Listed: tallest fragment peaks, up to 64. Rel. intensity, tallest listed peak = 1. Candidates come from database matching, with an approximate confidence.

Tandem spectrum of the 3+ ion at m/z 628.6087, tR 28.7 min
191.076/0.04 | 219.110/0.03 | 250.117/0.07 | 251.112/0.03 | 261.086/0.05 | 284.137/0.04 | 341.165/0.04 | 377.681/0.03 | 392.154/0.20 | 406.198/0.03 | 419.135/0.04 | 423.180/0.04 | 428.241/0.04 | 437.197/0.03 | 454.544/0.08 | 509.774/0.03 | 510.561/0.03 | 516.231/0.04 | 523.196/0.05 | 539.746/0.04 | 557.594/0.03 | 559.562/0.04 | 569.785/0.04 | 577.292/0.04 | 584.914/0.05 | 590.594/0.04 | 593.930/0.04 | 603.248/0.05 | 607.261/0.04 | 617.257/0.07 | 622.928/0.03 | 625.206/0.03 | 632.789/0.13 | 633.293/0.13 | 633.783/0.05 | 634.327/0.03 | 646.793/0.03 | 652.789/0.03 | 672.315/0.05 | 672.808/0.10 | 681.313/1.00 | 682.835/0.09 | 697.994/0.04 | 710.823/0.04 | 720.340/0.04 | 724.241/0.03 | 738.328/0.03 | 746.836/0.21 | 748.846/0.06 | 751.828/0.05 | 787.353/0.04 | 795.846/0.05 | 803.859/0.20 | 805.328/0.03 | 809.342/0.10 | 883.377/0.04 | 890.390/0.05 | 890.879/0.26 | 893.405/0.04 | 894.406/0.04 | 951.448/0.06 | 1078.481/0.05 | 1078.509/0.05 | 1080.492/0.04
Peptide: NYNMPWGAGHNHC[Carbamidomethyl]LGR [probable]
Modified residues: carbamidomethylation on C13
Chemical formula: C80H114N28O22S2
Calculated mass: 1882.8104 Da
Precursor error: -3.2 ppm
Cleavages seen: 7 of 15
Residues the ladder does not order: G7-G9, H10-R16
Labelled peaks:
m/z 893.405: y7
m/z 1078.509: y10
m/z 539.746: y10²⁺
m/z 632.789: y11²⁺
m/z 681.313: y12²⁺
m/z 746.836: y13²⁺
m/z 803.859: y14²⁺
m/z 590.594: y15³⁺
m/z 392.154: b3
m/z 523.196: b4
m/z 672.808: y12-NH3²⁺
m/z 738.328: y13-NH3²⁺
m/z 261.086: b2-NH3
m/z 250.117: a2
m/z 622.928: precursor-NH3³⁺
m/z 284.137: internal PW
m/z 633.293: y11²⁺ 13C
m/z 894.406: y7 13C

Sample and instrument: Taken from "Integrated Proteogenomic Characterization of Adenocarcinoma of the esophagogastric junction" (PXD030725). Sample origin: Homo sapiens. Sample conditions: material: esophagogastric junction tissue. Cleaved with trypsin. Mass spectrometer used: autoflex.